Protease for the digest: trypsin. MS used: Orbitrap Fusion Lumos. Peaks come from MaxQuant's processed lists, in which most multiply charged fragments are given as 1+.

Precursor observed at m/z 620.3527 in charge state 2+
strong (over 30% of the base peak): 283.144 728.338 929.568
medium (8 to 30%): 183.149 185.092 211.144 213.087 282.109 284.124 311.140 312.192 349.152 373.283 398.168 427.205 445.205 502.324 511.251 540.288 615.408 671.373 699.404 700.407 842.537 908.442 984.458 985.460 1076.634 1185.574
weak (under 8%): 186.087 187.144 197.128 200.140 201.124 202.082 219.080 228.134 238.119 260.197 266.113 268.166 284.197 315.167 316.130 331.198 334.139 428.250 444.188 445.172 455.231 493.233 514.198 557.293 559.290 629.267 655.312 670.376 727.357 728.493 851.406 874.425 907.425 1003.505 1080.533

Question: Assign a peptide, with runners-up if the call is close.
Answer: YFSNLIELLK (99%)

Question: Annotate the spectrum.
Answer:
  260.197 y2
  283.144 a2
  311.140 b2
  315.167 int. SNL
  349.152 int. FSN
  373.283 y3
  398.168 b3
  428.250 int. SNLI
  502.324 y4
  615.408 y5
  728.493 y6
  842.537 y7
  929.568 y8
  1076.634 y9

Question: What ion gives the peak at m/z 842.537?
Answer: Identity of m/z 842.537: y7 - the last 7 residues (NLIELLK), charge 1+.

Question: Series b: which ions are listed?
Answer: b2 and b3.